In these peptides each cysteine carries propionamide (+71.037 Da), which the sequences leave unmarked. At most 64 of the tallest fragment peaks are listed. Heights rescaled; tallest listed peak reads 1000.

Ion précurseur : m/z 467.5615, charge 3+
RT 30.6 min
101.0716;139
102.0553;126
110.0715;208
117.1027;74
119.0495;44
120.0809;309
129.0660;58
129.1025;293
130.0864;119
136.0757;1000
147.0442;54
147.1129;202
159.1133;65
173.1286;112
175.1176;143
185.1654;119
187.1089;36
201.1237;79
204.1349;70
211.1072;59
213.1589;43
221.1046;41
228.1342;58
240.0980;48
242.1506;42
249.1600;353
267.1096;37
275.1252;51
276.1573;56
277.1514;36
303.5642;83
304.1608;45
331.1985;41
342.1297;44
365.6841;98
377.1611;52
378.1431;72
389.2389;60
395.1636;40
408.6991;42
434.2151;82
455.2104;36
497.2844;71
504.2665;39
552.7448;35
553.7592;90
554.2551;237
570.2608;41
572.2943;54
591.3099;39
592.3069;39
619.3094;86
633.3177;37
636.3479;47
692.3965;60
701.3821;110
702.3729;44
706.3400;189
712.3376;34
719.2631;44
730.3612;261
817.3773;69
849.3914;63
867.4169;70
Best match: YLQEHPEDLEK
Reliability: high, 99%
Calculated mass: 1399.6620 Da; Error: +0.5 ppm; Share of listed intensity explained: 57%; From protein: Dedicator of cytokinesis 5 (DOCK5, A0A3Q1MC59); Location: 1575-1585; Observed mass: 1399.663 Da
Fragment annotation:
101.0716;139 imm(Q)
102.0553;126 imm(E)
110.0715;208 imm(H)
117.1027;74 ?
119.0495;44 ?
120.0809;309 ?
129.0660;58 ?
129.1025;293 y1-H2O
130.0864;119 y1-NH3
136.0757;1000 imm(Y)
147.0442;54 ?
147.1129;202 y1
159.1133;65 ?
173.1286;112 ?
175.1176;143 ?
185.1654;119 ?
187.1089;36 ?
201.1237;79 ?
204.1349;70 ?
211.1072;59 ?
213.1589;43 ?
221.1046;41 ?
228.1342;58 ?
240.0980;48 ?
242.1506;42 int(LQ)
249.1600;353 a2
267.1096;37 int(EH)
275.1252;51 ?
276.1573;56 y2
277.1514;36 b2
303.5642;83 ?
304.1608;45 ?
331.1985;41 ?
342.1297;44 int(PED)
365.6841;98 y6++
377.1611;52 ?
378.1431;72 ?
389.2389;60 y3
395.1636;40 ?
408.6991;42 ?
434.2151;82 y7++
455.2104;36 int(PEDL)
497.2844;71 ?
504.2665;39 y4
552.7448;35 ?
553.7592;90 y9-H2O++
554.2551;237 b9-H2O++
570.2608;41 ?
572.2943;54 ?
591.3099;39 ?
592.3069;39 ?
619.3094;86 y10++
633.3177;37 y5
636.3479;47 ?
692.3965;60 ?
701.3821;110 ?
702.3729;44 ?
706.3400;189 ?
712.3376;34 ?
719.2631;44 ?
730.3612;261 y6
817.3773;69 ?
849.3914;63 ?
867.4169;70 y7

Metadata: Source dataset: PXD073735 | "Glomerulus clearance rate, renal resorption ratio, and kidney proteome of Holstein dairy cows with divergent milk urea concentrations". The sample analysed here came from Bos taurus. Recorded for this sample: strain: German Holstein; material: kidney cortex and medulla; medium: total mixed ration, 15% crude protein. The peptides result from digestion with trypsin. Data were collected on Q Exactive HF.